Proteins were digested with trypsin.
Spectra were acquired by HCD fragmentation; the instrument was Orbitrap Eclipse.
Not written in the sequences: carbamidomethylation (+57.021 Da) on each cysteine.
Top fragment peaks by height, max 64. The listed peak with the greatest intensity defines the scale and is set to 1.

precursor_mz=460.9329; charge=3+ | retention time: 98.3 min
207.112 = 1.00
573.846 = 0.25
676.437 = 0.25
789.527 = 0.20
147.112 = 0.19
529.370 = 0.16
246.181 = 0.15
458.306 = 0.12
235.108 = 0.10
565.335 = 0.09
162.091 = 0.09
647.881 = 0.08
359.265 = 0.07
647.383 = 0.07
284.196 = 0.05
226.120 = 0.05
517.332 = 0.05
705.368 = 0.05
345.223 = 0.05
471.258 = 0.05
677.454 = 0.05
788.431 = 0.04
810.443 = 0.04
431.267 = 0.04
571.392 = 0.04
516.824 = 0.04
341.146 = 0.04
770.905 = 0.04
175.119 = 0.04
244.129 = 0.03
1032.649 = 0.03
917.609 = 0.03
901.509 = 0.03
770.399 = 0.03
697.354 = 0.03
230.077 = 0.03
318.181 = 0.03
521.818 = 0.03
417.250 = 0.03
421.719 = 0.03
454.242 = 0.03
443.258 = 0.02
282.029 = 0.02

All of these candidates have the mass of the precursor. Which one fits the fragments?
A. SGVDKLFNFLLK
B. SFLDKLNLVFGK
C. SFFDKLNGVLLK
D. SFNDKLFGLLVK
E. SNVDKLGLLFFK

The answer is D, SFNDKLFGLLVK. Matched b and y ions: 3 for A, 4 for B, 5 for C, 13 for D and 2 for E.

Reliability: very high
Matched peaks:
207.112: a2
573.846: y10^2
676.437: y6
789.527: y7
147.112: y1
529.370: y5
246.181: y2
235.108: b2
565.335: y10-NH3^2
647.881: y11^2 13C
359.265: y3
647.383: y11^2
284.196: int. GLL
705.368: b6
471.258: int. NDKL
431.267: int. LFGL
516.824: y9^2
244.129: int. DK
1032.649: y9
917.609: y8
230.077: int. ND
318.181: int. LFG